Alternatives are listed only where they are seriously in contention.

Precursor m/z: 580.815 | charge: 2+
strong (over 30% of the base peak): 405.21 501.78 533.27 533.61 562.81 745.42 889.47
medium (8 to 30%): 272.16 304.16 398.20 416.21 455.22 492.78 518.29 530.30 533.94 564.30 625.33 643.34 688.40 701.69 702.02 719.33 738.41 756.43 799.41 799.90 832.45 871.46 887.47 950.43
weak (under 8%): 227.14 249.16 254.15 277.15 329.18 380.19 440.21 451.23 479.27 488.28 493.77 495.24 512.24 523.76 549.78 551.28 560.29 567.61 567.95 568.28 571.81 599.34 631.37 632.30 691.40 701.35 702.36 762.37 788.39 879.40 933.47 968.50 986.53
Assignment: TGLGSGGLLTER (confidence 0.99)
Formula: C48H85N15O18; Calculated monoisotopic mass: 1159.6197 Da; Explained intensity: 48%; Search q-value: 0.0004
Matched peaks: 254.15 is b3-H2O, 272.16 is b3, 304.16 is y2, 329.18 is b4, 398.20 is b5-H2O, 405.21 is y3, 416.21 is b5, 455.22 is b6-H2O, 492.78 is y10-H2O^2, 501.78 is y10^2, 512.24 is b7-H2O, 518.29 is y4, 530.30 is y11^2, 571.81 is p-H2O^2, 625.33 is b8-H2O, 631.37 is y5, 643.34 is b8, 688.40 is y6, 738.41 is b9-H2O, 745.42 is y7, 756.43 is b9, 832.45 is y8, 871.46 is y9-H2O, 889.47 is y9, 968.50 is b11-H2O

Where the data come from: The peptides come from proteins digested with trypsin. Run on LTQ Orbitrap Velos, fragmented with CID.